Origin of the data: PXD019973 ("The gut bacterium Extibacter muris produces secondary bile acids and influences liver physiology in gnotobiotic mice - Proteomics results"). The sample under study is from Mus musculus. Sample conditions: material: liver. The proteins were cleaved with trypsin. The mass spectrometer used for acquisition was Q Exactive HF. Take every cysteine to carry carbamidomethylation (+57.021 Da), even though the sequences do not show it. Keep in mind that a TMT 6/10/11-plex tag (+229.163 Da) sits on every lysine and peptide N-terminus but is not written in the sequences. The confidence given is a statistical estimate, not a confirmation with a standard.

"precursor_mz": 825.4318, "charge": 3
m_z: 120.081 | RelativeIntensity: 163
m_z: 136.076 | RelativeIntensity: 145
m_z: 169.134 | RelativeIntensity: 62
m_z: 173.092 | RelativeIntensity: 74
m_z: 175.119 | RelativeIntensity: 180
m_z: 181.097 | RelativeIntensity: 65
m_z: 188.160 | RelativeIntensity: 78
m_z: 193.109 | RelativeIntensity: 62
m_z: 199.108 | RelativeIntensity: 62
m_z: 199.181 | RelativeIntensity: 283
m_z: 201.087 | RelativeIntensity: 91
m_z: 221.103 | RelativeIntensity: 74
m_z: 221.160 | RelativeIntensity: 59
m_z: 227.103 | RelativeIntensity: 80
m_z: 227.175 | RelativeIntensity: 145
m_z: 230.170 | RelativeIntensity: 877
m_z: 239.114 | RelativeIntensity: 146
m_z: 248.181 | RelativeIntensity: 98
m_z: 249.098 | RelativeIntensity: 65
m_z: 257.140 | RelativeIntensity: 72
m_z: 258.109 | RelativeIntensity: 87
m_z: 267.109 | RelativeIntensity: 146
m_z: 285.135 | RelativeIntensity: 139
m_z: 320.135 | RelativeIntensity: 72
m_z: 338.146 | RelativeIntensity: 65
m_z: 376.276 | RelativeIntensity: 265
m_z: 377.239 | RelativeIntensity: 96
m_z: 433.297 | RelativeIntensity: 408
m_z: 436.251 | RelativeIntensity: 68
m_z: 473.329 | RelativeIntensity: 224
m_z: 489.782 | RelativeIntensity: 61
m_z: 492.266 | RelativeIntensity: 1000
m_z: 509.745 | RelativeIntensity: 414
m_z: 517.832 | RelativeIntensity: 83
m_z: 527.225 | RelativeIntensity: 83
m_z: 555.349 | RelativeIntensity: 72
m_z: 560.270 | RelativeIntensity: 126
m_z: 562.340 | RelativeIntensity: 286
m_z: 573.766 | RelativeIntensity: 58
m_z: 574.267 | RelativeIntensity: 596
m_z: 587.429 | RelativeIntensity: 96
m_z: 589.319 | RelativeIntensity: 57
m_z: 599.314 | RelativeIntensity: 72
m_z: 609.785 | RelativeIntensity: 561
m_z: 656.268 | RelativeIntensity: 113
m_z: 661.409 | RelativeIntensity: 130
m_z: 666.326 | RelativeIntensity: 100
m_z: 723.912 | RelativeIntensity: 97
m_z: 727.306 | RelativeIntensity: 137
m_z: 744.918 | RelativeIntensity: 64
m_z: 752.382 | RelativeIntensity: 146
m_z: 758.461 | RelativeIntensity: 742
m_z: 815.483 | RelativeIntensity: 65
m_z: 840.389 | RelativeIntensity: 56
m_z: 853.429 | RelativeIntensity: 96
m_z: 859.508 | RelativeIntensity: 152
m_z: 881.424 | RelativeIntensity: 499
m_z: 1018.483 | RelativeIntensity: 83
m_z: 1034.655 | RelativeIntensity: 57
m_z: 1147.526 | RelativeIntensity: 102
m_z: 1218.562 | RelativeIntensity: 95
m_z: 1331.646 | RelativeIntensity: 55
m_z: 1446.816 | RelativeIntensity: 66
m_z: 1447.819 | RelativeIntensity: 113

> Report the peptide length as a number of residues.
It has 17 residues.

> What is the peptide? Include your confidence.
FDPYEHEALFHTPVEGK 99%

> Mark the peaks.
120.081 = imm. F, 136.076 = imm. Y, 173.092 = int(EA-CO), 181.097 = int(TP-H2O), 199.108 = int(TP), 201.087 = int(EA), 221.103 = int(HT-H2O), 230.170 = tag ion, 239.114 = int(HT), 249.098 = int(EH-H2O), 257.140 = int(FH-CO), 267.109 = int(EH), 285.135 = int(FH), 320.135 = int(HEA-H2O), 338.146 = int(HEA), 376.276 = y1, 377.239 = b1, 433.297 = y2, 489.782 = y7-H2O 2+, 492.266 = b2, 509.745 = b6 2+, 527.225 = int(PYEH), 562.340 = y3, 574.267 = b7 2+, 589.319 = b3, 609.785 = b8 2+, 656.268 = int(PYEHE), 661.409 = y4, 666.326 = b9 2+, 727.306 = int(PYEHEA), 752.382 = b4, 758.461 = y5, 853.429 = a5, 859.508 = y6, 881.424 = b5, 1018.483 = b6, 1147.526 = b7, 1218.562 = b8, 1331.646 = b9

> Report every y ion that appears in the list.
y1, y2, y3, y4, y5 and y6.